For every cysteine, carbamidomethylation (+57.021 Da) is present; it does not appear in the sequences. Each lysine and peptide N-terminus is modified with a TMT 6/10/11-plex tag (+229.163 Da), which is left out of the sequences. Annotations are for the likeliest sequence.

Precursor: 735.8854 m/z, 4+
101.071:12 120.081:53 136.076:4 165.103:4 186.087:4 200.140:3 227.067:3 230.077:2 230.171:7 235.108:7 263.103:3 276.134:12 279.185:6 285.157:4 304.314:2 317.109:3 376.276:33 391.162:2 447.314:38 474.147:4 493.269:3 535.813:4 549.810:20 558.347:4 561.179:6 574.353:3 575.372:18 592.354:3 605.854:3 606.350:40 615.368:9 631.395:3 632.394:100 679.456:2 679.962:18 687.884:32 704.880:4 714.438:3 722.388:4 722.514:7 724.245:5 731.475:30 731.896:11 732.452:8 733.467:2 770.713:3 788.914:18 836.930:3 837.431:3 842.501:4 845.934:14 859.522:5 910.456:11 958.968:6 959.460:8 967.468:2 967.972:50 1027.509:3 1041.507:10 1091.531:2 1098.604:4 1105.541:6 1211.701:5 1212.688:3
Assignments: 376.28 y_1 | 447.31 y_2 | 575.37 y_3 | 632.39 y_4 | 859.52 y_6 | 574.35 b_3 | 493.27 b_7 2+ | 1098.60 b_8 | 549.81 b_8 2+ | 1211.70 b_9 | 606.35 b_9 2+ | 687.88 b_10 2+ | 788.91 b_12 2+ | 845.93 b_13 2+ | 910.46 b_14 2+ | 967.97 b_15 2+ | 1041.51 b_16 2+ | 1105.54 b_17 2+ | 558.35 y_3-NH3 | 615.37 y_4-NH3 | 714.44 y_5-NH3 | 842.50 y_6-NH3 | 722.39 b_11-H2O 2+ | 836.93 b_13-H2O 2+ | 958.97 b_15-H2O 2+ | 959.46 b_15-NH3 2+ | 186.09 NA internal | 230.08 N(+0.98)N internal | 235.11 DF-CO internal | 263.10 DF internal | 276.13 FQ internal | 285.16 QVG internal | 317.11 SN(+0.98)N internal | 391.16 DFQ internal | 474.15 N(+0.98)NED internal | 101.07 Q immonium | 120.08 F immonium | 136.08 Y immonium | 230.17 intact tag | 837.43 b_13-H2O 2+ isotope
Candidate: TSRPENAIIYSN(+0.98)NEDFQVGQAK (prob. 80%); else TSRPENAIIYSNN(+0.98)EDFQVGQAK (prob. 5%)
The fragments leave the site open.
Taxon: Rattus norvegicus; Observed mass: 2939.512 Da

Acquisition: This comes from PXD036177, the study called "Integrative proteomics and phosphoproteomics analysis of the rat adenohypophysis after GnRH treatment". Sample species: Rattus norvegicus. The sample: material: adenohypophysis; multiplexed conditions: negative control and GnRH (gonadorelin) treated. Protein digestion was performed with trypsin. The fragmentation method was HCD, and the measurements were made on Q Exactive HF.